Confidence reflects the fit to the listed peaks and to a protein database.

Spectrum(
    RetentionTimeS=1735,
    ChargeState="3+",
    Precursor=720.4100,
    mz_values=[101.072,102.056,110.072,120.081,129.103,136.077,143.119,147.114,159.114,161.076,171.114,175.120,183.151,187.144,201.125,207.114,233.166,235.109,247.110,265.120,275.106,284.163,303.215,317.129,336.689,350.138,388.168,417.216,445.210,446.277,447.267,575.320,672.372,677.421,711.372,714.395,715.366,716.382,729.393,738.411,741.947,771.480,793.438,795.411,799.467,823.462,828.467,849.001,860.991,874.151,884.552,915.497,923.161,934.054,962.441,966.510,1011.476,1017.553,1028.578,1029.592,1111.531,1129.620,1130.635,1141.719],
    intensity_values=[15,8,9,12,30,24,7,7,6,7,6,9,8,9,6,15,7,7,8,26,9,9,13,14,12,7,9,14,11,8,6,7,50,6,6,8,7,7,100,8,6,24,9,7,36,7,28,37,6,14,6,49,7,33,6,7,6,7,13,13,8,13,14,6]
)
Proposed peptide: EYGLVDEVIEKIPVKDGKK (confident)
Elemental formula: C98H163N23O31
Error: +9.1 ppm
Matched intensity: 30%
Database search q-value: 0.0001
Precursor neutral mass: 2158.208 Da
Peak labels:
147.114 y1
771.480 y7
884.552 y8
741.947 y13++
799.467 y14++
849.001 y15++
934.054 y17++
350.138 b3
129.103 y1-H2O
275.106 b2-H2O
445.210 b4-H2O
102.056 a1
265.120 a2
714.395 prec-H2O+++
136.077 imm. Y
Looks chimeric with: GMQATNTGGPITISVGPETLGR/3 at m/z 719.71, with y1 175.120, b3 317.129, b4 388.168, y4 446.277, y5 575.320, y6 672.372, y7 729.393, y8 828.467, y9 915.497, y10 1028.578

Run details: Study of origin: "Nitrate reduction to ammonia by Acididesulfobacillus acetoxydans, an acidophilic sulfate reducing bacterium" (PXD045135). The sample analysed here came from Acididesulfobacillus acetoxydans. Acididesulfobacillus acetoxydans, an acidophilic sulfate reducer, was grown with nitrate or sulfate as electron acceptor to find enzymes of dissimilatory nitrate reduction to ammonium. Comparative proteomics of four biological replicates per condition was performed. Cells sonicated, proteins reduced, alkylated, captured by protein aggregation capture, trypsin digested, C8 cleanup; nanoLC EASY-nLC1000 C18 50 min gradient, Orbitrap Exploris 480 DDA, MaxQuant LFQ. For digestion, trypsin was used. Instrument and fragmentation method: Orbitrap Exploris 480, HCD.